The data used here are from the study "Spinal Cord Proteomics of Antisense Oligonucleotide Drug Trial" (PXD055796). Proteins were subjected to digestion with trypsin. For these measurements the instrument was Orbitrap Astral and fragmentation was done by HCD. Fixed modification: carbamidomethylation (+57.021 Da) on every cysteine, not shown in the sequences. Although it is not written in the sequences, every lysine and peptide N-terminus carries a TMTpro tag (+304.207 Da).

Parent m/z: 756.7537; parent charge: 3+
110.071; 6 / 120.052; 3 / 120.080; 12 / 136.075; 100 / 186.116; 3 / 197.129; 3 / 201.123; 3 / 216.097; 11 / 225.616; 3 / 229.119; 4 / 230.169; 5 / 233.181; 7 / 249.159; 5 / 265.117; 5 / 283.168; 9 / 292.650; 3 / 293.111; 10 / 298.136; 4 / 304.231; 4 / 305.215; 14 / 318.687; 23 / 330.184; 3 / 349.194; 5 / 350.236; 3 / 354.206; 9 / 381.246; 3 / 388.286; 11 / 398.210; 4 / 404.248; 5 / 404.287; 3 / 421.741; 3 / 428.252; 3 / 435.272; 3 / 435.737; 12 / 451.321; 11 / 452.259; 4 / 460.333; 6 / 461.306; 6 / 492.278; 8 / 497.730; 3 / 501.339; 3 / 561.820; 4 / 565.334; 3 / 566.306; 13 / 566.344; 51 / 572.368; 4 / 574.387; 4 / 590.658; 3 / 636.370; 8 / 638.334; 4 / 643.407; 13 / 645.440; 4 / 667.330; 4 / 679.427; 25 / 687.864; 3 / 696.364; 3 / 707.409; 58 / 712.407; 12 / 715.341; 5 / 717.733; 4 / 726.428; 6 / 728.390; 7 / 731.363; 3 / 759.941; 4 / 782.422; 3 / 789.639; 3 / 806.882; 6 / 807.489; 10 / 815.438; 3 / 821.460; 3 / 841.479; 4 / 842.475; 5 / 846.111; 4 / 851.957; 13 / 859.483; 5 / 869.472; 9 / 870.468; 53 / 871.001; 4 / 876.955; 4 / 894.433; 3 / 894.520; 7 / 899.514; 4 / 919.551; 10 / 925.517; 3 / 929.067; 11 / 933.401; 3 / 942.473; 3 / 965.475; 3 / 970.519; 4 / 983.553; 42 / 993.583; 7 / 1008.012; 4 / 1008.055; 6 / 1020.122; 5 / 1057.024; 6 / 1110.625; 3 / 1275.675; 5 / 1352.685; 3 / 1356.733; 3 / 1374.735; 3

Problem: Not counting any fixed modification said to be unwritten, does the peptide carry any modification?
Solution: Yes, report oxidation on M1.

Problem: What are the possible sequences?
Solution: M[Oxidation]LAAYLYEVSQLKD
Match confidence: 0.99

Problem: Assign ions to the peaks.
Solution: imm Y at 136.08 | int. EV-CO at 201.12 | int. SQ at 216.10 | int. EV at 229.12 | int. YE-CO at 265.12 | int. YE at 293.11 | intact tag at 305.22 | y4^2+ at 404.25 | int. VSQL at 428.25 | b2-CH4SO at 501.34 | y7^2+ at 561.82 | b2 at 565.33 | y2 at 566.34 | b3-CH4SO at 572.37 | b3 at 636.37 | b4-CH4SO at 643.41 | y3 at 679.43 | b4 at 707.41 | y4 at 807.49 | a5 at 842.48 | b5 at 870.47 | y5 at 894.52 | b6-CH4SO at 919.55 | b6 at 983.55 | y6 at 993.58 | b8 at 1275.68 | b9-H2O at 1356.73 | b9 at 1374.74

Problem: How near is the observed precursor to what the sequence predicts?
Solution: The deviation from the calculated m/z of 756.7529 is +1.1 ppm.